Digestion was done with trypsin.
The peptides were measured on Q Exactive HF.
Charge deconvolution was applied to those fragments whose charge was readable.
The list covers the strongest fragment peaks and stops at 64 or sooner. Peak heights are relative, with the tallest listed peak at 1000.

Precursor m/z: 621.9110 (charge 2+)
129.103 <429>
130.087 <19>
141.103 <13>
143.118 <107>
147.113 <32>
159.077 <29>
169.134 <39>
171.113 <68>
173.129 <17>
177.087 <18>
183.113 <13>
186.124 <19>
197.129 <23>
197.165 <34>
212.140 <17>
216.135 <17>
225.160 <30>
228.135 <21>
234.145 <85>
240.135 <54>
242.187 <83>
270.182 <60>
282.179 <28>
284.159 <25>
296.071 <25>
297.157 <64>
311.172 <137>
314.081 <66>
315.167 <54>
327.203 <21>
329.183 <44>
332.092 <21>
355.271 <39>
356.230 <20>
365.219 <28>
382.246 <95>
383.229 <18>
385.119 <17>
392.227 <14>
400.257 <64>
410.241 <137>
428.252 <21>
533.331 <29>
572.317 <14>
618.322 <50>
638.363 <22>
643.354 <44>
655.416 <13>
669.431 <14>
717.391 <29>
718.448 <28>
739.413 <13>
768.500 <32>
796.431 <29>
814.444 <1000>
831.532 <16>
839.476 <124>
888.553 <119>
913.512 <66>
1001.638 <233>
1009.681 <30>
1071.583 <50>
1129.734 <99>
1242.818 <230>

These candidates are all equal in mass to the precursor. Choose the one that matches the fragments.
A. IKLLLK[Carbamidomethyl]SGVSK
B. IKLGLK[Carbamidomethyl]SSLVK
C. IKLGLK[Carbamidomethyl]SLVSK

C (IKLGLK[Carbamidomethyl]SLVSK). Totals of matched b and y ions: 8 for A, 9 for B and 11 for C.

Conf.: 0.90
Assignments: 129.103 [y1-H2O], 130.087 [y1-NH3], 147.113 [y1], 216.135 [y2-H2O], 225.160 [b2-NH3], 234.145 [y2], 242.187 [b2], 355.271 [b3], 533.331 [y5], 718.448 [y6], 831.532 [y7], 888.553 [y8], 1001.638 [y9], 1009.681 [b9], 1129.734 [y10], 1242.818 [parent]